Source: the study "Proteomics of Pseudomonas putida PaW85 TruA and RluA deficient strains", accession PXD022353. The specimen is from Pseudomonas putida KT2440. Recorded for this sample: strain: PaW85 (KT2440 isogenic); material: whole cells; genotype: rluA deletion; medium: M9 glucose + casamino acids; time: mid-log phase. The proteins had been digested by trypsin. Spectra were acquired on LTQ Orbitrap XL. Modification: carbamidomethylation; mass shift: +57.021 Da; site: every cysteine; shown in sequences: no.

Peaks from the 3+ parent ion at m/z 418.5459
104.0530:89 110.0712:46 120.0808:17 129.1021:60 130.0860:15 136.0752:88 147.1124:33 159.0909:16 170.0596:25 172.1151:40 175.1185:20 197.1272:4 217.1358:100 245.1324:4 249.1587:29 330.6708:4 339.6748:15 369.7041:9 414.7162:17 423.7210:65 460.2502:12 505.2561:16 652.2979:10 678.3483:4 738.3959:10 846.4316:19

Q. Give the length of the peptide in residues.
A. Its length is 10 residues.

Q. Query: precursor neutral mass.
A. Using (m/z − 1.00728) × 3, the mass is 1252.616 Da.

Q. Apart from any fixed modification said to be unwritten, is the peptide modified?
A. No, none to report.

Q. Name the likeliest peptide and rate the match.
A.
  MLYPAHAWHK: 99%

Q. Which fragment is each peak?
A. 147.1124 is y1+ +K | 678.3483 is y5+ | 339.6748 is y5++ | 846.4316 is y7+ +PA | 423.7210 is y7++ | 245.1324 is b2+ +ML | 505.2561 is b4+ +YP | 129.1021 is y1-H2O+ | 130.0860 is y1-NH3+ | 217.1358 is a2+ | 104.0530 is imm. M | 110.0712 is imm. H | 136.0752 is imm. Y | 159.0909 is imm. W